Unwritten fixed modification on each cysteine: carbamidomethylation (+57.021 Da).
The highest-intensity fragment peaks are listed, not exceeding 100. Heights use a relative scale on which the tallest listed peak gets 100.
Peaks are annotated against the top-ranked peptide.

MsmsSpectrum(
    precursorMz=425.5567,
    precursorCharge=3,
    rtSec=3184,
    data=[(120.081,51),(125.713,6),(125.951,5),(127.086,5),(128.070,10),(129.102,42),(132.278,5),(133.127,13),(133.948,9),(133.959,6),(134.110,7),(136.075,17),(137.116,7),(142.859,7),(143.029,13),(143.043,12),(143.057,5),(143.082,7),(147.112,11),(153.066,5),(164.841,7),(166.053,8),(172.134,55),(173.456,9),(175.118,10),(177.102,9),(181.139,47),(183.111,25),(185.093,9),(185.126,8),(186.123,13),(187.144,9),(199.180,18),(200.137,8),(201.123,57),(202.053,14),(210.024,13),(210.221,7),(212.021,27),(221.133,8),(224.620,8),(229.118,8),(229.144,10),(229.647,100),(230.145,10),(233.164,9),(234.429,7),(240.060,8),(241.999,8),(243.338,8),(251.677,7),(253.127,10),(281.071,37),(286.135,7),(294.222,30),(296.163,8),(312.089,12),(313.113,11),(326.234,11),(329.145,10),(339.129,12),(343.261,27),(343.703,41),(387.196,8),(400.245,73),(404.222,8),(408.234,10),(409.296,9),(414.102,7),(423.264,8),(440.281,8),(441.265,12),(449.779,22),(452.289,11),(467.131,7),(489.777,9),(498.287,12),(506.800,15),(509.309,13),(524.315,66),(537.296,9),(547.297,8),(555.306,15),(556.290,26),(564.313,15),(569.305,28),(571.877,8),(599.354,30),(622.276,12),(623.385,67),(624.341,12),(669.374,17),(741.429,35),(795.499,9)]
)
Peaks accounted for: 181.139 is y1, 343.261 is y2, 172.134 is y2 2+, 229.647 is y3 2+, 343.703 is y5 2+, 400.245 is y6 2+, 449.779 is y7 2+, 506.800 is y8 2+, 564.313 is y9 2+, 326.234 is y2-NH3, 440.281 is y3-H2O, 441.265 is y3-NH3, 221.133 is y3-NH3 2+, 555.306 is y4-H2O, 556.290 is y4-NH3, 669.374 is y5-NH3, 498.287 is y8-NH3 2+, 313.113 is b3-CH4SO, 404.222 is p-CH4SO 3+, 329.145 is int. DNV
Proposed peptide: M(ox)DNVLIDDR(+6)R(+6) (confidence 99%)
Modifications: oxidation on M1, a heavy SILAC label on R9 and a heavy SILAC label on R10; Chemical formula: C38[13C]12H87N17O19S; Theoretical neutral mass: 1273.6487 Da; Explained intensity: 33%; Bond coverage: 8 of 9; Protein match: Peptidyl-prolyl cis-trans isomerase-like 4 (PPIL4, Q8WUA2); Residues: 301-310; Organism: Homo sapiens; Precursor neutral mass: 1273.648 Da

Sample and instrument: This sample is of Homo sapiens origin. Experimental condition: strain: HEK293T; material: cells; extract: FLAG pull-down of PP7-tagged RNA. Cleaved with trypsin. Mass spectrometer Orbitrap Fusion, fragmentation HCD.